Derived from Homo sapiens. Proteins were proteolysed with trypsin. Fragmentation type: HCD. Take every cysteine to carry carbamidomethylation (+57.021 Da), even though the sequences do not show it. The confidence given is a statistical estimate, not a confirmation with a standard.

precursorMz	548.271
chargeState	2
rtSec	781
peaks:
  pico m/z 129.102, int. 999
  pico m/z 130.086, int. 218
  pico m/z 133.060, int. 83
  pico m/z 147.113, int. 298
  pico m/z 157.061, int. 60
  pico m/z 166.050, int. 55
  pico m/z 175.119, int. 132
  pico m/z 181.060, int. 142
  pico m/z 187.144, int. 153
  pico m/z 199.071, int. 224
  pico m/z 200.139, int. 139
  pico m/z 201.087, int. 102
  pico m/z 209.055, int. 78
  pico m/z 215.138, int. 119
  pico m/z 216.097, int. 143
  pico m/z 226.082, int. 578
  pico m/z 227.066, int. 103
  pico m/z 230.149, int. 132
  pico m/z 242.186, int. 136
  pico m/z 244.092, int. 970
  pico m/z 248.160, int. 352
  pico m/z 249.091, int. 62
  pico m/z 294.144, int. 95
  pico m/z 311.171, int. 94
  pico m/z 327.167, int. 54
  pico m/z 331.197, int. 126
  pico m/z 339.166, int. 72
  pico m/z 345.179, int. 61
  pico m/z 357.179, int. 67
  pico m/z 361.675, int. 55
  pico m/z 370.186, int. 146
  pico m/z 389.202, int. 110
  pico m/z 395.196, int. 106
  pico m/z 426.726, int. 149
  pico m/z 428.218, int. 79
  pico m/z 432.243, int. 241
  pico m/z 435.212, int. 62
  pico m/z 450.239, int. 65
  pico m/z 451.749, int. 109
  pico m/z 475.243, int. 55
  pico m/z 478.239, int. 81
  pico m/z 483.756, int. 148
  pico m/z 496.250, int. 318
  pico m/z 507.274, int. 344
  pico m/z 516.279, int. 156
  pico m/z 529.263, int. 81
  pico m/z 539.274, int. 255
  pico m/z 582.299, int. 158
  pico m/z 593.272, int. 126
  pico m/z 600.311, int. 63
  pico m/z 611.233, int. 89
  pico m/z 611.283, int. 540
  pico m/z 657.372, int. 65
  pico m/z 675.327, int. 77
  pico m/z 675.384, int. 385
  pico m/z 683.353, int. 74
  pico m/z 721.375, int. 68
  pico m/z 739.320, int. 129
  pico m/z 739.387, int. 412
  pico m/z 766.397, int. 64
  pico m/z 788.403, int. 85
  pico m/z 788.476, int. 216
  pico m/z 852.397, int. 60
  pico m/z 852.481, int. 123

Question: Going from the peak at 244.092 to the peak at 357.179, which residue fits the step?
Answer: Measured gap 113.087 versus residue mass 113.084: a match to leucine or isoleucine (L/I).

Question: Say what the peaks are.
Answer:
147.113: y1
248.160: y2
395.196: y3
496.250: y4
370.186: y6^2+
426.726: y7^2+
483.756: y8^2+
244.092: b2
357.179: b3
129.102: y1-H2O
130.086: y1-NH3
230.149: y2-H2O
331.197: y3-CH4SO
432.243: y4-CH4SO
478.239: y4-H2O
361.675: y6-NH3^2+
451.749: y8-CH4SO^2+
475.243: y8-NH3^2+
226.082: b2-H2O
227.066: b2-NH3
339.166: b3-H2O
582.299: b5-H2O
216.097: a2
539.274: precursor-H2O^2+
242.186: internal LK
249.091: internal TM(ox)
327.167: internal KDT-H2O
345.179: internal KDT

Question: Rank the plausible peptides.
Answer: ENLKDTM(ox)TK
Probability correct: 99%

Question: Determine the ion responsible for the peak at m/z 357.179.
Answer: m/z 357.179 is assigned as b3, that is, the first 3 residues (ENL), charge 1+.

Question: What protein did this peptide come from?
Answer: CD151 antigen (CD151, P48509), residues 124 to 132.